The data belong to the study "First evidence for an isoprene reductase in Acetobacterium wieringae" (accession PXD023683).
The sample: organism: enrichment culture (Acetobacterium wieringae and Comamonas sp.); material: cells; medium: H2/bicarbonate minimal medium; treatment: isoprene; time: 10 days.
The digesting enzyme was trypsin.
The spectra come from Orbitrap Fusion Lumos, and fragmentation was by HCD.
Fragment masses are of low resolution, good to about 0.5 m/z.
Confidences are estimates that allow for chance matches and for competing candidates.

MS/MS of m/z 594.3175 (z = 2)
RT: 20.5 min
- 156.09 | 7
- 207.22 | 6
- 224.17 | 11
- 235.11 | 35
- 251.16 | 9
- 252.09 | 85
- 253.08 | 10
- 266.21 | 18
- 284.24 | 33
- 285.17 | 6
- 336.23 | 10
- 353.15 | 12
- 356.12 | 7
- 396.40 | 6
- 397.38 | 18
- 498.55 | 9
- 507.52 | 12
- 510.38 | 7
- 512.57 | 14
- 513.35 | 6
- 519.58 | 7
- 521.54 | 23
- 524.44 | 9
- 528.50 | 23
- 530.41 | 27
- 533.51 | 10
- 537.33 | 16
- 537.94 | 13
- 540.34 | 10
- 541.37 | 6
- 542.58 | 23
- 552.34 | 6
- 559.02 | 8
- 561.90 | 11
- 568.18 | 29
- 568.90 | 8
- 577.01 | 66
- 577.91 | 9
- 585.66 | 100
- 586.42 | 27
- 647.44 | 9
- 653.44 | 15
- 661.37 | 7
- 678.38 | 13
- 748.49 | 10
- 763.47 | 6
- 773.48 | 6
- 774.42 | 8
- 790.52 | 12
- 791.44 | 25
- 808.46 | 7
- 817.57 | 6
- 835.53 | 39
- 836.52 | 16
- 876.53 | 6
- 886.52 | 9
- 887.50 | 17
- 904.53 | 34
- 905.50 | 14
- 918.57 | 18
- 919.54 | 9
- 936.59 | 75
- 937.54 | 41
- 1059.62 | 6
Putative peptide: NHTSTHLLHK
Assignment confidence: 99%
Molecular formula: C51H82N18O15 | Theoretical neutral mass: 1186.6207 Da | Precursor error: -0.2 ppm | Explained intensity: 65% | Observed mass: 1186.620 Da | Residues whose order the peaks leave open: none
Matched peaks: a2 at 224.17, b2-NH3 at 235.11, b2 at 252.09, y2-H2O at 266.21, y2 at 284.24, b3-NH3 at 336.23, b3 at 353.15, b7++ at 396.40, y3 at 397.38, y4 at 510.38, b9++ at 521.54, y9-H2O++ at 528.50, y9++ at 537.33, parent-H2O++ at 585.66, y5 at 647.44, b6-NH3 at 661.37, b6 at 678.38, y6 at 748.49, a7 at 763.47, b7-H2O at 773.48, b7-NH3 at 774.42, b7 at 791.44, y7-H2O at 817.57, y7 at 835.53, y7 M+1 at 836.52, a8 at 876.53, b8-H2O at 886.52, b8-NH3 at 887.50, b8 at 904.53, b8 M+1 at 905.50, y8-H2O at 918.57, y8 at 936.59, y8 M+1 at 937.54